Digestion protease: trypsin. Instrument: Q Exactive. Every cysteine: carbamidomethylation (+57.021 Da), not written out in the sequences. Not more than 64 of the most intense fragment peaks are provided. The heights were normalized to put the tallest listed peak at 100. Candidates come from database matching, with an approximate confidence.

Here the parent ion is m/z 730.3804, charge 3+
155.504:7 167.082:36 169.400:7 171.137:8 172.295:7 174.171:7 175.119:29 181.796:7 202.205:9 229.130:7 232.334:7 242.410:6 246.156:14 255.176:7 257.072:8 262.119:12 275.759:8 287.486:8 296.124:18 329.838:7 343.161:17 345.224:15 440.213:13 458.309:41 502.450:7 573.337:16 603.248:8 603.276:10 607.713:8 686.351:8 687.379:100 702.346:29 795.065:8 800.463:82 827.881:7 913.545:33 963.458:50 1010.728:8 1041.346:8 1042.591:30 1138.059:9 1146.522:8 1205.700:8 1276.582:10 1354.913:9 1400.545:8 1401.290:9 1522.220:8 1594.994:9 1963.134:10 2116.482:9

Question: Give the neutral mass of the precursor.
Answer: 2188.119 Da, calculated as (m/z − 1.00728) × 3.

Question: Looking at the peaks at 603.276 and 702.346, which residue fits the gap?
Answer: Taking the difference yields 99.070, in agreement with valine (V), residue mass 99.068.

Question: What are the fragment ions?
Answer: y1 +R at 175.119, y2 +A at 246.156, y3 +V at 345.224, y4 +L at 458.309, y5 +D at 573.337, y6 +N at 687.379, y7 +L at 800.463, y8 +I at 913.545, y9 +E at 1042.591, b5 at 603.276, b6 +V at 702.346, b8 +FN at 963.458, b11 +PSE at 1276.582, y2-NH3 at 229.130, internal FN at 262.119, internal DVQ at 343.161, internal PDVQ at 440.213, internal PDVQVF at 686.351

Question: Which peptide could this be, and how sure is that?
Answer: YPDVQVFNPSEILNDLVAR
Probability: 99%

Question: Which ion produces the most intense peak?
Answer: m/z 687.379 represents y6, namely the last 6 residues (NDLVAR), charge 1+.

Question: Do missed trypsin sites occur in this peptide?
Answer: No site was missed.